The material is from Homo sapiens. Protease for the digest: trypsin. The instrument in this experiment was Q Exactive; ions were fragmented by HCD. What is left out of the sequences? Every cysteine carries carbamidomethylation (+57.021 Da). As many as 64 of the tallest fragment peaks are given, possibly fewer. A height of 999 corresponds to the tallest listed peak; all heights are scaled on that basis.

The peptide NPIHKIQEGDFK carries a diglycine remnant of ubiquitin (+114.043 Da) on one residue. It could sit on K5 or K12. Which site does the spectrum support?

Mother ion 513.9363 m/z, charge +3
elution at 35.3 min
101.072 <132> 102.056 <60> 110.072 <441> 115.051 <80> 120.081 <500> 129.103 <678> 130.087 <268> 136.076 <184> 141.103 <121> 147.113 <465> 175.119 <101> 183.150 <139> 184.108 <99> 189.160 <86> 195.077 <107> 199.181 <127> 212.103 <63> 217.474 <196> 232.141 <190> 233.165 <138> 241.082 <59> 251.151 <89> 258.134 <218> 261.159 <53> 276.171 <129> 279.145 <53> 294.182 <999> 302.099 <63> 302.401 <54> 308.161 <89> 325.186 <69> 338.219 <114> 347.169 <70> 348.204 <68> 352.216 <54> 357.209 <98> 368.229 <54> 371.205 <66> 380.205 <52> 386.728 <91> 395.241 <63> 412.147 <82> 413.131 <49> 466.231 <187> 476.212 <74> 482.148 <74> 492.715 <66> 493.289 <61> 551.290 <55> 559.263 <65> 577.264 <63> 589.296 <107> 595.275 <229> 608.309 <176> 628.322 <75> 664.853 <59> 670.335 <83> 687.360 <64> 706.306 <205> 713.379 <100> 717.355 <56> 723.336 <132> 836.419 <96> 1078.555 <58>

The modification lies on K5, hence NPIHK(gg)IQEGDFK. y1+ at 147.113, y2+ at 294.182 and y5+ at 595.275 will fit K5 but will not fit K12.

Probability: 99%
Marked peaks:
  147.113 y1+
  294.182 y2+
  466.231 y4+
  595.275 y5+
  723.336 y6+
  836.419 y7+
  1078.555 y8+
  608.309 y9++
  664.853 y10++
  713.379 y11++
  212.103 b2+
  325.186 b3+
  129.103 y1-H2O+
  130.087 y1-NH3+
  276.171 y2-H2O+
  577.264 y5-H2O+
  706.306 y6-NH3+
  195.077 b2-NH3+
  308.161 b3-NH3+
  687.360 b5-NH3+
  184.108 a2+
  251.151 int. IH
  302.099 int. EGD
  348.204 int. PIH
  380.205 int. HK(gg)
  493.289 int. IHK(gg)
  101.072 Q immonium
  102.056 E immonium
  110.072 H immonium
  120.081 F immonium